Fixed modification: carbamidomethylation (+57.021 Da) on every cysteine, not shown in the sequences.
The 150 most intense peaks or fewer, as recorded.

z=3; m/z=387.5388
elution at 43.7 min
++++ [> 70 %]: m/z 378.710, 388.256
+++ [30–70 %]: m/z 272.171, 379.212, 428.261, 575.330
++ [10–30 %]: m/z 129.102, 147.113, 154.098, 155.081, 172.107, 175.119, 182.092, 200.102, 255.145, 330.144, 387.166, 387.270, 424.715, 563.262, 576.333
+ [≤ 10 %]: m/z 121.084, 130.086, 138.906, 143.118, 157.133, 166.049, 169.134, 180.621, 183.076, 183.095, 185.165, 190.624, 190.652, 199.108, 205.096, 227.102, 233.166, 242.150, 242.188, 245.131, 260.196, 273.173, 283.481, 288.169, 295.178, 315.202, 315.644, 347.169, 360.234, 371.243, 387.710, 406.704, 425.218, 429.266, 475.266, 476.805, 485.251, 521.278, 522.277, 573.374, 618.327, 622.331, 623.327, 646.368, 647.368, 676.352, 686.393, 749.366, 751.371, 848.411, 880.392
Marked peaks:
y1 +R: 175.119
y3 +GK: 360.234
y3^2+: 180.621
y4 +D: 475.266
y5 +F: 622.331
y6 +E: 751.371
y7^2+ +P: 424.715
y7^3+: 283.481
b2 +QA: 200.102
b2-H2O: 182.092
b2-NH3: 183.076
b3-H2O: 295.178
a2: 172.107
b2-H2O iso1: 183.095
y7^2+ iso1: 425.218
Interpretation: QALPEFDGKR
Certainty: 99%
Other candidates: -
Formula: C51H81N15O16 | Intensity explained: 16% | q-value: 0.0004 | Protein's organism: Cricetulus griseus | Cleavage: one end was not made by the enzyme | Residues whose order the peaks leave open: Q1-A2, G8-K9

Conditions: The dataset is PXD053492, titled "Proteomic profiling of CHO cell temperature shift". The biological material was derived from Cricetulus griseus. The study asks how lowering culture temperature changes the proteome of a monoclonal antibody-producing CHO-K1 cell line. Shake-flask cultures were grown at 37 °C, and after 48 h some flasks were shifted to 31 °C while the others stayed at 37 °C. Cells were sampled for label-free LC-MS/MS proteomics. Experimental condition: strain: CHO-K1 (monoclonal antibody producing); material: cells; medium: SFM-II; treatment: 37 °C (no shift). Digestion of the proteins employed trypsin. The instrument in this experiment was Orbitrap Eclipse; ions were fragmented by HCD.